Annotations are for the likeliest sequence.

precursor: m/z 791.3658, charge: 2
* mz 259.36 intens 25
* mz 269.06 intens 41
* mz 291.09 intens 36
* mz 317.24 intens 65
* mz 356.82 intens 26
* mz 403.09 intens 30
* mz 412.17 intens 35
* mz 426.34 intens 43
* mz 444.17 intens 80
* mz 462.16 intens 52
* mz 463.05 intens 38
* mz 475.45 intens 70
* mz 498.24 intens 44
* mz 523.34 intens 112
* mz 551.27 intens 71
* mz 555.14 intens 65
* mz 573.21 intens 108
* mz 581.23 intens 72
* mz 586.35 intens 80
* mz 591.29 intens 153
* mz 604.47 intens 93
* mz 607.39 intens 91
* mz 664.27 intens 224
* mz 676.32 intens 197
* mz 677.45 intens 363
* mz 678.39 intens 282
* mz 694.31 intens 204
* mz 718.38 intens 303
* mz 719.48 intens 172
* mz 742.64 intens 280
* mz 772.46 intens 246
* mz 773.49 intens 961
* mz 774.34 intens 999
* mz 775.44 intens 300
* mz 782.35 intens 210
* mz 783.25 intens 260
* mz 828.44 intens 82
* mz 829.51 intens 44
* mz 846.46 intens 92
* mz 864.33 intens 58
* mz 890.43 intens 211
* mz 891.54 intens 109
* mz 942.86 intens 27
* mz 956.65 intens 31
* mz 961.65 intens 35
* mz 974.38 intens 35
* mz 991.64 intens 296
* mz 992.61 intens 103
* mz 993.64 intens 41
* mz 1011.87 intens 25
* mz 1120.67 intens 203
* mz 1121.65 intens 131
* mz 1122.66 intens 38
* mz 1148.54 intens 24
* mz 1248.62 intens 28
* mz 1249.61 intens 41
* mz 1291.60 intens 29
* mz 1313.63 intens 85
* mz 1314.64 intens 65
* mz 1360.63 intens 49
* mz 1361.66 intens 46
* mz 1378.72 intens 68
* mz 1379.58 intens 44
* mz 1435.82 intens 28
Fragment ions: y(3) = 317.24 | b(5)-H2O = 444.17 | b(5) = 462.16 | y(5) = 475.45 | b(6)-H2O = 573.21 | y(6)-H2O = 586.35 | b(6) = 591.29 | y(6) = 604.47 | a(7) = 664.27 | y(13)++ = 676.32 | y(7) = 718.38 | y(7) M+1 = 719.48 | y(8)-NH3 = 772.46 | precursor-H2O++ = 782.35 | precursor-NH3++ = 783.25 | b(9)-H2O = 846.46 | b(9) = 864.33 | y(9) = 890.43 | y(9) M+1 = 891.54 | b(10)-NH3 = 961.65 | y(10) = 991.64 | y(10) M+1 = 992.61 | y(11) = 1120.67 | y(11) M+1 = 1121.65 | b(13)-NH3 = 1248.62 | y(12) = 1249.61 | b(14)-H2O = 1360.63 | b(14) = 1378.72 | b(14) M+1 = 1379.58 | b(15) = 1435.82
Candidate: SGSTEETTANT(+27.99)GTIGK
How sure: likely
Next best: SGSTEETTANTGT(+27.99)IGK [long shot]
The site of the modification is ambiguous.
Protein's organism: Saccharomyces cerevisiae; Observed mass: 1580.717 Da

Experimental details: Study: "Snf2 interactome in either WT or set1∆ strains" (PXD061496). Sample species: Saccharomyces cerevisiae. Conditions of this sample: material: Snf2-GFP affinity purification; extract: GFP nanobody pull-down, in-gel trypsin digest. Protein digestion was performed with trypsin. Which instrument? Orbitrap Fusion. Fragments were measured at unit resolution, so match them within 0.5 m/z.